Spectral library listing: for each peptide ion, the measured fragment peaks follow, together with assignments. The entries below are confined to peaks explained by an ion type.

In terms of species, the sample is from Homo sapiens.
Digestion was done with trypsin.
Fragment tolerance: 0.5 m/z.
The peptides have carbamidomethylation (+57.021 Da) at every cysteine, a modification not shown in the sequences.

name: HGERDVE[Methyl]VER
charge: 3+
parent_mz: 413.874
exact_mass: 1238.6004
mzs: [158.2, 175.2, 298.2, 347.8, 403.3, 458.7, 523.7, 533.5, 546.4, 547.2, 552.0, 645.4, 837.6]
intensities: [3, 5, 16, 2, 4, 10, 10, 15, 8, 3, 100, 5, 2]
assignment: ["y1-NH3", "y1", "b5++", "b6++", "y3", "y7++", "y8++", "b9++", "y4", "y4 isotope", "y9++", "y5", "b7"]
Est. probability: 0.90